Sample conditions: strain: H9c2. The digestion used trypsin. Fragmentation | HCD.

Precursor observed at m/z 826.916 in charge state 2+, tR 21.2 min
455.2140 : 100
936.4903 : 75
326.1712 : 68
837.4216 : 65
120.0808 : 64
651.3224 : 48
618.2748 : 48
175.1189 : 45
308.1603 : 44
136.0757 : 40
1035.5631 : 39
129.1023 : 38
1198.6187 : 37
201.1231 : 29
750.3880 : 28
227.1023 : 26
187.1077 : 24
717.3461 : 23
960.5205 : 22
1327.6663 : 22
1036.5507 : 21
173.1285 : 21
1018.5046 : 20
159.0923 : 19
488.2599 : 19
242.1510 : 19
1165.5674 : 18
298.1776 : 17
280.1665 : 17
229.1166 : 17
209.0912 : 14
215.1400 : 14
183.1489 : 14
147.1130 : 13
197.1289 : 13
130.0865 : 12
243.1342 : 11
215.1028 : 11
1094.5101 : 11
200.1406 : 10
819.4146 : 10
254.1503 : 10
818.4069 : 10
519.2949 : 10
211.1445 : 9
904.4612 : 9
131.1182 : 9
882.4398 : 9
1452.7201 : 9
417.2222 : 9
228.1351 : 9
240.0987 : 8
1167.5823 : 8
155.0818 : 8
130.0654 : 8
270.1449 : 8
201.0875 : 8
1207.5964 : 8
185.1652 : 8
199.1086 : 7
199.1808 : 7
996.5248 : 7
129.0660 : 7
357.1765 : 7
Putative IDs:
#1 SLSSLFNNMEELIR - high
Modifications: none
Formula: C71H117N19O24S
Calculated mass: 1651.8240 Da
Cleavages seen: 5 of 13
Neutral mass: 1651.817 Da
Fragment ions:
- 120.0808: immonium F
- 173.1285: a(2)
- 175.1189: y(1)
- 201.1231: b(2)
- 270.1449: b(3)-H2O
- 357.1765: b(4)-H2O
- 818.4069: precursor-NH3 2+
- 904.4612: y(7)
- 1018.5046: y(8)
- 1165.5674: y(9)
- 1452.7201: y(12)